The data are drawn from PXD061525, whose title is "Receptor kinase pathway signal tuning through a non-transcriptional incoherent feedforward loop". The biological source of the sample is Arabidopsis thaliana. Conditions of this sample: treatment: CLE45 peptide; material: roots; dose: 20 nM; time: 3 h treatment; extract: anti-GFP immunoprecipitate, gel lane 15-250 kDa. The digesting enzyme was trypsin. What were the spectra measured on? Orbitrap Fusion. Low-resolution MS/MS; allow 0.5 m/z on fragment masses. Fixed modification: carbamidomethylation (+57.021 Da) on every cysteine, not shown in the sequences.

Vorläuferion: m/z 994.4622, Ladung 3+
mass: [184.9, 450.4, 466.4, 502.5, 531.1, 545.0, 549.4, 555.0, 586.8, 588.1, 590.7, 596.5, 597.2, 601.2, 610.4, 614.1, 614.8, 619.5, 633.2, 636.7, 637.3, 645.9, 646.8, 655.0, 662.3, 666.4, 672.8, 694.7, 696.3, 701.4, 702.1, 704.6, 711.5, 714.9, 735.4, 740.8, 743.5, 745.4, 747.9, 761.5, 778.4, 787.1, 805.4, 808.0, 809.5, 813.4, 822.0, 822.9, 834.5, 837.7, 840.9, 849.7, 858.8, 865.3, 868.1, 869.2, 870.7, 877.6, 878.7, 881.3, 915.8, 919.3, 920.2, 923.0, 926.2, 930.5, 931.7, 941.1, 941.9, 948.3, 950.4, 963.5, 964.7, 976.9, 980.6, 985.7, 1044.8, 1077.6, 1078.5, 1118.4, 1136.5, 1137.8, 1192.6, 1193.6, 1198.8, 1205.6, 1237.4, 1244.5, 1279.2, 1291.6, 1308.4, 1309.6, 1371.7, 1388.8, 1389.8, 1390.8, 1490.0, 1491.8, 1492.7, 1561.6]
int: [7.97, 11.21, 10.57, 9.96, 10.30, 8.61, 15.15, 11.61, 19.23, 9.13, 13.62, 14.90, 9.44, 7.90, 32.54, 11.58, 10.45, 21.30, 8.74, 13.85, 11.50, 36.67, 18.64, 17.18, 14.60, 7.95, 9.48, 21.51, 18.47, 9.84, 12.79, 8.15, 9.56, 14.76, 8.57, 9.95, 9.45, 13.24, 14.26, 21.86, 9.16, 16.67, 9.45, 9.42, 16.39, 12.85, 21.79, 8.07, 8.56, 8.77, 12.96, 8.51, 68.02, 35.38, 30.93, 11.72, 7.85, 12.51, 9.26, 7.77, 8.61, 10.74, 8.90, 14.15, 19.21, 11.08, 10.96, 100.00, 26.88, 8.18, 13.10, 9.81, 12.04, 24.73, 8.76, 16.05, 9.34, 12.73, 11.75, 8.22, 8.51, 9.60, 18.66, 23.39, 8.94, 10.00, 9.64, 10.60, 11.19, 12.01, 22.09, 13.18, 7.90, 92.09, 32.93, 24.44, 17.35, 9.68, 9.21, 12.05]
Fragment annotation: 450.4 [y4], 549.4 [y5], 619.5 [b11^2+], 655.0 [b12^2+], 662.3 [y6], 711.5 [b13^2+], 743.5 [y7-H2O], 745.4 [y14^2+], 761.5 [y7], 837.7 [y16^2+], 963.5 [y9], 1077.6 [y10], 1136.5 [b10], 1192.6 [y11], 1237.4 [b11], 1291.6 [y12], 1371.7 [y13-NH3], 1388.8 [y13], 1389.8 [y13 isotope]
Putative peptide: GTM(ox)CAHTDM(ox)VTAIATPVDNSDVIVTSSR (prob. 99%)
Theoretical neutral mass: 2980.3576 Da | Precursor error: +2.4 ppm | Explained intensity: 22% | Species: Arabidopsis thaliana